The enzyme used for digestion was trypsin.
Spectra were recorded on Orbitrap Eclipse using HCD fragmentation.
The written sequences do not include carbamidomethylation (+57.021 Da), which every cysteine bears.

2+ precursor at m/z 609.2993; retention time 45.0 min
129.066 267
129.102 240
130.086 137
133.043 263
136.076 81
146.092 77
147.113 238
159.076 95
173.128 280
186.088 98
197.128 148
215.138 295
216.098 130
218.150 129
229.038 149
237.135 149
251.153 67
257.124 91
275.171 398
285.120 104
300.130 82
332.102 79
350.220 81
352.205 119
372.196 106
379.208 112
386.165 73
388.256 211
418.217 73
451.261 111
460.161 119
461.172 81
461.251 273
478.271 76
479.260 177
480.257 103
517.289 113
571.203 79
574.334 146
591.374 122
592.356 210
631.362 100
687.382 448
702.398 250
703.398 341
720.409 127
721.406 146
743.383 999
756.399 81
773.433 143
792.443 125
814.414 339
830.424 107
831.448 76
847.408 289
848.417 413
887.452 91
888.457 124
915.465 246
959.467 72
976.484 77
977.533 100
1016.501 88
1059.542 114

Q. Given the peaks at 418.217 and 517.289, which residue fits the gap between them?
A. Spacing 99.072 -> valine (V), residue mass 99.068.

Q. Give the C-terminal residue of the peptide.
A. Arginine [R].

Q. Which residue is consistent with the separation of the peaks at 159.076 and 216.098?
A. The two peaks differ by 57.022; this matches glycine (G), residue mass 57.021.

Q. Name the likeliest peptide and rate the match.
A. TGGSTAPEVGWR
Certainty: near certain, 99%

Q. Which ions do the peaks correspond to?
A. 418.22 -> y3, 517.29 -> y4, 743.38 -> y6, 372.20 -> y6^2+, 814.41 -> y7, 915.47 -> y8, 159.08 -> b2, 216.10 -> b3, 285.12 -> b4-H2O, 386.17 -> b5-H2O
Another precursor seems to contribute: EIVHIQAGQCGNQIGAK (3+), giving 147.11 -> y1, 218.15 -> y2, 275.17 -> y3, 388.26 -> y4, 479.26 -> b4, 687.38 -> y7, 847.41 -> y8